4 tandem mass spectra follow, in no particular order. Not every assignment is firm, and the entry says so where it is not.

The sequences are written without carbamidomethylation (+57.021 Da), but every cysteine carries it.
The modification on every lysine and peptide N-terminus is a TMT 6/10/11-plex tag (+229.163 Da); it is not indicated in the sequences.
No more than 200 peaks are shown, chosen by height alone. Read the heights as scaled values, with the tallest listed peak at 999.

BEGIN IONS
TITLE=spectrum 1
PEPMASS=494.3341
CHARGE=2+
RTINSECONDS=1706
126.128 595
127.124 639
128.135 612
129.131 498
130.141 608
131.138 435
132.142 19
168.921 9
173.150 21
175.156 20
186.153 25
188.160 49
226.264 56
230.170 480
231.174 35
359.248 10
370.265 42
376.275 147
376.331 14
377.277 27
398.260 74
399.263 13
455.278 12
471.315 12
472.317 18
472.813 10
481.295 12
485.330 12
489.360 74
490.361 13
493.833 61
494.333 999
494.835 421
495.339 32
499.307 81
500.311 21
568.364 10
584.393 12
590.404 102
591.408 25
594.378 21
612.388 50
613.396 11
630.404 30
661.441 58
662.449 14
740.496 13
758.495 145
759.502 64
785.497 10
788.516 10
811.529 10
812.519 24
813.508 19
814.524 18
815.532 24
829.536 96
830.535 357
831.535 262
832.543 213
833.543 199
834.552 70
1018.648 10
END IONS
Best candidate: not identified

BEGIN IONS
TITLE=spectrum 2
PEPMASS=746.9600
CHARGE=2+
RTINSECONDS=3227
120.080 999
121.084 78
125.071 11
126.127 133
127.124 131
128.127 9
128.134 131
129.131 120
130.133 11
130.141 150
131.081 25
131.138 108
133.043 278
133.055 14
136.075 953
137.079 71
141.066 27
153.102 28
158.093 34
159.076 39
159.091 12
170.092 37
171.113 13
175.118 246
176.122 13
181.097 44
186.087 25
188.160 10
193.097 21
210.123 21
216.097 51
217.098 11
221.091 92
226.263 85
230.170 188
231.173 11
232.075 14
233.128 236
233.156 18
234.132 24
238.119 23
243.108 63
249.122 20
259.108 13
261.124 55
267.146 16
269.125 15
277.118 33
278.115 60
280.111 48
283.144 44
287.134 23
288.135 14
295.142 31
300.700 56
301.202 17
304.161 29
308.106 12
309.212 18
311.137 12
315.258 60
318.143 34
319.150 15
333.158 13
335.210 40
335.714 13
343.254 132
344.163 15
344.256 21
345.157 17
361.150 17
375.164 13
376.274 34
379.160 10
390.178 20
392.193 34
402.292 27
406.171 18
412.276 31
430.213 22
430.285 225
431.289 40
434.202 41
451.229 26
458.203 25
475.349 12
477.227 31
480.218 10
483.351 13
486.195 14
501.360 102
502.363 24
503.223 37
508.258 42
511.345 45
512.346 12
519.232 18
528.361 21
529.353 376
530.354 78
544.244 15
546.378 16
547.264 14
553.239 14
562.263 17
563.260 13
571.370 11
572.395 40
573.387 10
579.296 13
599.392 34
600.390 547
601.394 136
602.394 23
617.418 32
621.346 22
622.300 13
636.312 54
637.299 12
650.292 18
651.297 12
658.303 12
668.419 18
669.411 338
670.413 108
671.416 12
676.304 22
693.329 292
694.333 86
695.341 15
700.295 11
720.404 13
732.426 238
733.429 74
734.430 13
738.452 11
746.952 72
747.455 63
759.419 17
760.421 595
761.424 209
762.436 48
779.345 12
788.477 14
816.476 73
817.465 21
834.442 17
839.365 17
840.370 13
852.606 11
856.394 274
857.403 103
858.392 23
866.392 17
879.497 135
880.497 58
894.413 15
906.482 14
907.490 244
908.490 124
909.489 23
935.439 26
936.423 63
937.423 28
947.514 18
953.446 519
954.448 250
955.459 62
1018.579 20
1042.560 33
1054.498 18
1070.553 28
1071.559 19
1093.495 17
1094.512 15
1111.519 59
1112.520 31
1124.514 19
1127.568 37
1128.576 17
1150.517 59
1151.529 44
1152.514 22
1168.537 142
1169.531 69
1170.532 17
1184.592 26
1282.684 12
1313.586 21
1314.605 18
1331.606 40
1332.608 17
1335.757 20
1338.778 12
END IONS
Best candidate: no peptide assigned

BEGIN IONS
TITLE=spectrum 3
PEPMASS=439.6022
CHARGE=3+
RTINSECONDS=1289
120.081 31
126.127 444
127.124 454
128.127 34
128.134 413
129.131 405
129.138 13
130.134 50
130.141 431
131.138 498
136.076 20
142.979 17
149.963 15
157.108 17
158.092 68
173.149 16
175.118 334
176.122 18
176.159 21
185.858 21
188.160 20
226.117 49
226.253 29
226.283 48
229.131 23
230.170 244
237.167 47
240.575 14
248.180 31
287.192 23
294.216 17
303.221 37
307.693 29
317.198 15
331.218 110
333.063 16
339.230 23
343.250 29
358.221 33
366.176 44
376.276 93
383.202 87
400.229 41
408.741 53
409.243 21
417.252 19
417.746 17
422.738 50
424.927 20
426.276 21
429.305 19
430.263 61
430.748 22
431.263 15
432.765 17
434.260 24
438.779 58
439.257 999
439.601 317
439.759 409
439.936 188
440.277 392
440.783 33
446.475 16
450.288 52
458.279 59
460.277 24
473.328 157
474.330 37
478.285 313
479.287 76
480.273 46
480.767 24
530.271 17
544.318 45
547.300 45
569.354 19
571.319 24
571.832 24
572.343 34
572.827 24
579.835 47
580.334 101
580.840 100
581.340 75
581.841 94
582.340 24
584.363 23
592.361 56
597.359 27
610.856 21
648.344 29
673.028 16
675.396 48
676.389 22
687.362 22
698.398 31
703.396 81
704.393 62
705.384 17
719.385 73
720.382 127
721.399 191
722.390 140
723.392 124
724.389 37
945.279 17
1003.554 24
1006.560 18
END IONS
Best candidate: IDRTEPK, probability 80%; or another sequence or form, probability 20%
What each peak is: y1 = 376.28 | y2 = 473.33 | y2++ = 237.17 | y5++ = 430.26 | b1 = 343.25 | b2 = 458.28 | b3++ = 307.69 | b4++ = 358.22 | b5++ = 422.74 | y3-H2O = 584.36 | b3-NH3 = 597.36 | b4-NH3 = 698.40 | precursor+++ = 439.60 | intact tag = 230.17 | reporter = 126.13 | reporter = 127.12 | reporter = 128.13 | reporter = 128.13 | reporter = 129.13 | reporter = 129.14 | reporter = 130.13 | reporter = 130.14 | reporter = 131.14 | precursor+++ isotope = 439.94 | y2 isotope = 474.33

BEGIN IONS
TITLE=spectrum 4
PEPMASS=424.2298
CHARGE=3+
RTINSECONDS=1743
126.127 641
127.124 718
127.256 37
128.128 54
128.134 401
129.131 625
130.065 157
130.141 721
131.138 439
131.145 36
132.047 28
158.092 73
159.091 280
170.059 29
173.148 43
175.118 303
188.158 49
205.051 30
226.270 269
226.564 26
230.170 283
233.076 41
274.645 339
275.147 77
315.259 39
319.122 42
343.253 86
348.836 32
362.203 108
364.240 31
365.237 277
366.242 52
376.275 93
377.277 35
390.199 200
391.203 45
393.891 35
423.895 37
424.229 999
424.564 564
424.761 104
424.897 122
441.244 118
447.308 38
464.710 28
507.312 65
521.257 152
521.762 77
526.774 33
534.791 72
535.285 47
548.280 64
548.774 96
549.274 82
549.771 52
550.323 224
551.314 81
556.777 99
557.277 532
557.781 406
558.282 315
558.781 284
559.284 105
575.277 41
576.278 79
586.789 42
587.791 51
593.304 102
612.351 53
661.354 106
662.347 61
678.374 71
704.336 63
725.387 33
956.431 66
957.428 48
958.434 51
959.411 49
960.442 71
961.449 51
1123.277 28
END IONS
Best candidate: no confident match

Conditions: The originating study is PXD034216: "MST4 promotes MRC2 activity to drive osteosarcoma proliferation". Species: Homo sapiens. Sample details: strain: SaOS-2; material: osteosarcoma cells; tmt mix: MST4 overexpression and empty vector control, three replicates each. Digest: trypsin. The peptide ions were fragmented by HCD; the mass spectrometer was Orbitrap Fusion.